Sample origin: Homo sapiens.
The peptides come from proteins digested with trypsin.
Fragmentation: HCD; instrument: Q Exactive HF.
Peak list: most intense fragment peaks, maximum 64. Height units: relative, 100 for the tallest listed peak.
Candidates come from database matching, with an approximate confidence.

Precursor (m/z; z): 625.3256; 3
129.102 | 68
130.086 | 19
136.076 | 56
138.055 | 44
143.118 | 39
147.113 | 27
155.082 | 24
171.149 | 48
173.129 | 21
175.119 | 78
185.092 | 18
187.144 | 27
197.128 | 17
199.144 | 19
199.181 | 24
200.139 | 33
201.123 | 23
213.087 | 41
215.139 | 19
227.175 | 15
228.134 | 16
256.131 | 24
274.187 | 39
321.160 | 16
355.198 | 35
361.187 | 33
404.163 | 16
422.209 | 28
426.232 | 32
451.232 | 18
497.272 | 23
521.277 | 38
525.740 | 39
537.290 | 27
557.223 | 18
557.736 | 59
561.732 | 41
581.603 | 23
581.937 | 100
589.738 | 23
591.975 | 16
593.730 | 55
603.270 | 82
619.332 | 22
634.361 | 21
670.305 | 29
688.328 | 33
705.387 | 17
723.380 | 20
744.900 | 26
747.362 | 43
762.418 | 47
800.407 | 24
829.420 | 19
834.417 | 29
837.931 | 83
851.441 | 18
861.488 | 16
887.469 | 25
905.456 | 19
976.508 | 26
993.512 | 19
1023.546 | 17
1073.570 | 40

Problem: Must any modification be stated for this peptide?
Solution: Yes. Modification(s): propionamide on C16.

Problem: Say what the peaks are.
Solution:
y1-H2O 129.102
y1-NH3 130.086
y1 147.113
b2-H2O 213.087
internal VGA 228.134
y2 321.160
y3 422.209
y4 521.277
y10^2 537.290
b5-H2O 557.223
y5 634.361
b6-H2O 670.305
y7 762.418
y8 861.488
y9 976.508
y10 1073.570

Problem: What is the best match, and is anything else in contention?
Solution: ETESQLLPDVGAIVTC[Propionamide]K
Estimated confidence: strong

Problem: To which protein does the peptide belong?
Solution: Exosome complex component CSL4 (EXOSC1, Q9Y3B2), residues 58 to 74.

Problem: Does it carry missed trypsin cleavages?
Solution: Zero.

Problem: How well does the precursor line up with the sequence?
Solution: m/z calculated: 625.3240. Resulting error: +2.5 ppm.